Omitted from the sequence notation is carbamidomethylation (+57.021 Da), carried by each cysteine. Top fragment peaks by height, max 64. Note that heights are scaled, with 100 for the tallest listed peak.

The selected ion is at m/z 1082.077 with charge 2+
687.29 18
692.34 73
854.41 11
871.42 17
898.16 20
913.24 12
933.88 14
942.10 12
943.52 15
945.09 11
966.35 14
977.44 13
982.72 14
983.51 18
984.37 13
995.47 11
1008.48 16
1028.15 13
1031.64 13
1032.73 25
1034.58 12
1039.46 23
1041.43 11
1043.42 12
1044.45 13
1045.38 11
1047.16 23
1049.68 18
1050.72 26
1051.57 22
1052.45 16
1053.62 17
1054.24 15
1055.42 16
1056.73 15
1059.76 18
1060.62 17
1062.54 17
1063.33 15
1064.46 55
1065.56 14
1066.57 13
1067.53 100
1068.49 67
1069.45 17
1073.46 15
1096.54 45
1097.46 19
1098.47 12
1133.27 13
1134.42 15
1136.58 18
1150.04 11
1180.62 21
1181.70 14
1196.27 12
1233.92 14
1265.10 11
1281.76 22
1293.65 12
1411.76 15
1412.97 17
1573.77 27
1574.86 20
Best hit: VKNTFYETLPVAINGNGPTK
Match confidence: 0.90
Modifications: none
Share of listed intensity explained: 36%
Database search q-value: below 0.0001
Protein match: Procollagen-lysine,2-oxoglutarate 5-dioxygenase 2 (Plod2, Q9R0B9)
Interpreted peaks: y11 (1067.53), y11 M+1 (1068.49), b9 (1096.54), y15 (1573.77), y19++ (1032.73), y13 (1281.76), y12 (1180.62), y15 M+1 (1574.86), b9 M+1 (1097.46), y7 (687.29), b8 (983.51), y9 (871.42), y12 M+1 (1181.70), b8-NH3 (966.35), b8 M+1 (984.37), a7 or y9-NH3 (854.41)

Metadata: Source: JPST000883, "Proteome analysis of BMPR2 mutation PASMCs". The biological material was derived from Mus musculus. Sample details: material: pulmonary artery smooth muscle cells; treatment: hypoxia. enzyme=trypsin. Instrument | Orbitrap Fusion ETD. MS2 resolution: low (0.5 m/z tolerance).